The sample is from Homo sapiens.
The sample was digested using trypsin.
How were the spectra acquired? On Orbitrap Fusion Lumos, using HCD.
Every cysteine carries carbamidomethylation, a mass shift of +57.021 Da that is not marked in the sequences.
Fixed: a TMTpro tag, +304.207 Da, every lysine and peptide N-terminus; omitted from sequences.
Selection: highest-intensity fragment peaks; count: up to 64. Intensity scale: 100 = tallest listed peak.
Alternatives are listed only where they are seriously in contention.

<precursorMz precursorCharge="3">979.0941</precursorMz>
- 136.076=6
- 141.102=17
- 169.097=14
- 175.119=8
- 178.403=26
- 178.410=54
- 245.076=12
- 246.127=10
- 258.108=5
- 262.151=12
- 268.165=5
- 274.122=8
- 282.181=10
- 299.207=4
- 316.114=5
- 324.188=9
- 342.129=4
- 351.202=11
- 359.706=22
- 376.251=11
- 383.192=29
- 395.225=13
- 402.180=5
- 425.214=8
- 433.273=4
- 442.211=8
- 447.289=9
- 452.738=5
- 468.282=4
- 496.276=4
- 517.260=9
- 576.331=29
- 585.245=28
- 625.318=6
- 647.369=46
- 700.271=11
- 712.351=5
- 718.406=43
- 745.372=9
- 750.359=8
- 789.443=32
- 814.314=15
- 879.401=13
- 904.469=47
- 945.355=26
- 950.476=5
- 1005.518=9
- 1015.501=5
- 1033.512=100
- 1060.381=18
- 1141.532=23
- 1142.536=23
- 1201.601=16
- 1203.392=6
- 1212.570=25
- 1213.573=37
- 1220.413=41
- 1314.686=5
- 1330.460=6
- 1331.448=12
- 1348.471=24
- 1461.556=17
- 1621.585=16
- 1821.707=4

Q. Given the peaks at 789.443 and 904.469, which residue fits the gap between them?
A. The observed gap, 115.026, agrees with the residue mass of aspartate (D), 115.027.

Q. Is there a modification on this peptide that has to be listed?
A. No reportable modification.

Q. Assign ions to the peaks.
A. [(175.119, "y1"), (262.151, "y2"), (425.214, "y3"), (585.245, "y4"), (700.271, "y5"), (814.314, "y6"), (945.355, "y7"), (1060.381, "y8"), (1220.413, "y9"), (1348.471, "y10"), (1461.556, "y11"), (1621.585, "y12"), (376.251, "b1"), (447.289, "b2"), (576.331, "b3"), (647.369, "b4"), (718.406, "b5"), (789.443, "b6"), (904.469, "b7"), (1033.512, "b8"), (1201.601, "b10"), (1314.686, "b11"), (342.129, "y5-17^2+"), (1203.392, "y9-17"), (1330.460, "y10-18"), (1331.448, "y10-17"), (1015.501, "b8-18"), (1005.518, "a8"), (141.102, "internal PA-28"), (169.097, "internal PA"), (245.076, "internal DE"), (246.127, "internal LC-28"), (258.108, "internal AAD"), (274.122, "internal LC"), (282.181, "internal PAL"), (316.114, "internal ADE"), (402.180, "internal CLQ"), (442.211, "internal PALC"), (136.076, "immonium Y")]

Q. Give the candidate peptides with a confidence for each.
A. AAEAAADEPALCLQCDMNDCYSR
Probability: 0.99

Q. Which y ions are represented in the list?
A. y1, y2, y3, y4, y5, y6, y7, y8, y9, y10, y11 and y12.